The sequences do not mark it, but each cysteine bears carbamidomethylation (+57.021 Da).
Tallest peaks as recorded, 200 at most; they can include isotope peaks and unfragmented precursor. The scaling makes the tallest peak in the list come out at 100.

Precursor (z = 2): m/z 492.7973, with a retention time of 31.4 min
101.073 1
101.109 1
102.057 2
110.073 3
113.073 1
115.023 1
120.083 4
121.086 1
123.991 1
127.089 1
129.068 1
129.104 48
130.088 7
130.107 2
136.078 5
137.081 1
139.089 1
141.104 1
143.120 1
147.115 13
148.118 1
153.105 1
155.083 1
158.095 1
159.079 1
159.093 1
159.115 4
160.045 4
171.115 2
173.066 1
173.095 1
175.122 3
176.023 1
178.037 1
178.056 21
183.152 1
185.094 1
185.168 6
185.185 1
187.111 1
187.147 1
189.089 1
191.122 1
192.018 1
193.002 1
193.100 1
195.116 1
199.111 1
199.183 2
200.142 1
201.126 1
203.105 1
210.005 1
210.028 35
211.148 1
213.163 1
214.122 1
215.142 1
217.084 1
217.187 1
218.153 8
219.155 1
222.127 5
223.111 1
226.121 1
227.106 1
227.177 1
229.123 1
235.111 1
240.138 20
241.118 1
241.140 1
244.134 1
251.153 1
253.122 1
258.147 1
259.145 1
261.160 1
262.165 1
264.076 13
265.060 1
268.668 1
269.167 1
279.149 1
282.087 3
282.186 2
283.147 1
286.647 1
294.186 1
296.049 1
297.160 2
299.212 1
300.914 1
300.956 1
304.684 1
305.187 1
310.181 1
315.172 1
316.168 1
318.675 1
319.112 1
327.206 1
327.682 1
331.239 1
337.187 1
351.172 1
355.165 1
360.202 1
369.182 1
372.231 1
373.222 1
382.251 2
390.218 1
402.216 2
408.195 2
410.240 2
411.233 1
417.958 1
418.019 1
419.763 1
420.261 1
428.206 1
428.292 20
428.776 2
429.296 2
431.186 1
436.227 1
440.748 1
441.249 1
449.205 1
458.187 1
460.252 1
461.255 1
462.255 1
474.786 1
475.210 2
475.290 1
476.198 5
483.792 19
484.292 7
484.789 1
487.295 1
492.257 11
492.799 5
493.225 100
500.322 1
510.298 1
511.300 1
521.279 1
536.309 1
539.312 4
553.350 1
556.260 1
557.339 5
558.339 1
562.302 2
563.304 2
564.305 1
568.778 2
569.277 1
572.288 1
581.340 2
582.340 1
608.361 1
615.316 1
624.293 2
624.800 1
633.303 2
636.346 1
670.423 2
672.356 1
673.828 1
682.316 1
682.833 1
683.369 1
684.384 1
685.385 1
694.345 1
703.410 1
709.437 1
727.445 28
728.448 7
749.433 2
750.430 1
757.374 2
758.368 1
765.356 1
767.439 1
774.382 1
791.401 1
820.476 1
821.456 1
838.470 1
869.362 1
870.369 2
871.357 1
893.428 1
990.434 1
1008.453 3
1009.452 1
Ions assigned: 147.115 = y(1), 218.153 = y(2), 331.239 = y(3), 428.292 = y(4), 557.339 = y(5), 670.423 = y(6), 727.445 = y(7), 258.147 = b(2), 315.172 = b(3), 279.149 = b(5)^2, 327.682 = b(6)^2, 767.439 = b(7), 838.470 = b(8), 129.104 = y(1)-H2O, 130.088 = y(1)-NH3, 200.142 = y(2)-H2O, 201.126 = y(2)-NH3, 327.206 = y(6)-NH3^2, 709.437 = y(7)-H2O, 419.763 = y(8)-NH3^2, 240.138 = b(2)-H2O, 241.118 = b(2)-NH3, 297.160 = b(3)-H2O, 410.240 = b(4)-H2O, 411.233 = b(4)-NH3, 636.346 = b(6)-H2O, 318.675 = b(6)-H2O^2, 749.433 = b(7)-H2O, 820.476 = b(8)-H2O, 821.456 = b(8)-NH3, 102.057 = a(1), 483.792 = precursor-H2O^2, 492.799 = precursor^2, 282.186 = internal PLA, 299.212 = internal KGL, 101.109 = immonium K, 130.107 = y(1)-H2O iso1, 148.118 = y(1) iso1, 219.155 = y(2) iso1, 241.140 = b(2)-H2O iso1, 420.261 = y(8)-NH3^2 iso1, 429.296 = y(4) iso1, 484.292 = precursor-H2O^2 iso1, 558.339 = y(5) iso1, 728.448 = y(7) iso1, 750.430 = b(7)-H2O iso1
Putative peptide: EKGLEPLAK 99%
Mods: none
Precursor error: +15.1 ppm
Intensity explained: 39%
Cleavages seen: 7 of 8
Protein: Tex family protein (RAK27_02240, A0AAW9K2F2)
Residues: 124-132
Protein's organism: Carnobacterium maltaromaticum
Precursor neutral mass: 983.580 Da

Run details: Sample conditions: material: bacterial cells; medium: meat simulation medium; time: exponential growth phase. Proteins were subjected to digestion with trypsin. For these measurements the instrument was Q Exactive HF-X and fragmentation was done by HCD.